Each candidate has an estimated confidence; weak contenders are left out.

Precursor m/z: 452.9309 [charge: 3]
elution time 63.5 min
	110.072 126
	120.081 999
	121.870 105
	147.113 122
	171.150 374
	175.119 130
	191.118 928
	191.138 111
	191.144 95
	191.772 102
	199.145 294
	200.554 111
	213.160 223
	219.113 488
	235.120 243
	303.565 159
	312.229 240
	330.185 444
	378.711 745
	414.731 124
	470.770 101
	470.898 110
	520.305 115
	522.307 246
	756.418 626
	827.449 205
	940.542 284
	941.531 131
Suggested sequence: AFVVLAPHFLSR
How sure: 99%
Mods: none; Formula: C66H101N17O14; Precursor error: -0.4 ppm; Intensity explained: 85%; Bond coverage: 8 of 11; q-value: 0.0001; Measured neutral mass: 1355.771 Da
Fragment annotation: 175.119 [y(1)+] | 522.307 [y(4)+] | 330.185 [y(5)++] | 756.418 [y(6)+] | 378.711 [y(6)++] | 827.449 [y(7)+] | 940.542 [y(8)+] | 470.770 [y(8)++] | 520.305 [y(9)++] | 219.113 [b(2)+] | 191.118 [a(2)+] | 171.150 [int(VV-CO)] | 199.145 [int(VV)] | 213.160 [int(VL)] | 235.120 [int(PH)] | 312.229 [int(VVL)] | 110.072 [imm(H)] | 120.081 [imm(F)]

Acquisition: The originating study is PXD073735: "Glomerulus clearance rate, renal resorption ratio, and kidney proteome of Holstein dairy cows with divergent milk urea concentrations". The sample analysed here came from Bos taurus. Sample details: strain: German Holstein; material: kidney cortex and medulla; medium: total mixed ration, 15% crude protein. Digestion enzyme: trypsin. For these measurements the instrument was Q Exactive HF.